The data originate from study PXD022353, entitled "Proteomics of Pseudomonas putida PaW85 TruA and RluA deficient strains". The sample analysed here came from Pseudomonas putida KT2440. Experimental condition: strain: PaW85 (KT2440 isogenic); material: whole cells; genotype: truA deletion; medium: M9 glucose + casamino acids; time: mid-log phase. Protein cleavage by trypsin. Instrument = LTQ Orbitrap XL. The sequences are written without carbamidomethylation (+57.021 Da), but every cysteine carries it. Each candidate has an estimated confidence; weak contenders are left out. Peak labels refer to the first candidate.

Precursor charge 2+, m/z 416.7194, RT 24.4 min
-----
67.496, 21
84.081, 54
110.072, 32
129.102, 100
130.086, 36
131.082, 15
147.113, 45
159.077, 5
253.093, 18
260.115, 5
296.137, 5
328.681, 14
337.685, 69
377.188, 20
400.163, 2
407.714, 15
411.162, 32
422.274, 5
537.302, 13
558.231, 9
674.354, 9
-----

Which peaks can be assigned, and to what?
147.113: y1 +K, 422.274: y3 +FK, 537.302: y4 +D, 674.354: y5 +H, 337.685: y5^2+, 159.077: b2 +GT, 296.137: b3 +H, 411.162: b4 +D, 558.231: b5 +F, 129.102: y1-H2O, 130.086: y1-NH3, 328.681: y5-H2O^2+, 131.082: a2, 407.714: prec-H2O^2+, 253.093: int. HD, 400.163: int. HDF, 84.081: immonium K-NH3, 110.072: immonium H

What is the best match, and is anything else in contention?
GTHDFKK (confidence 0.99)

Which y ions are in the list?
y1, y3, y4 and y5.

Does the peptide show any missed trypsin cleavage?
Yes; the enzyme missed 1, after K6.

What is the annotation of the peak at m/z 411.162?
Peak at m/z 411.162, assigned b4: the first 4 residues (GTHD), charge 1+.

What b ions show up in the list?
b2, b3, b4 and b5.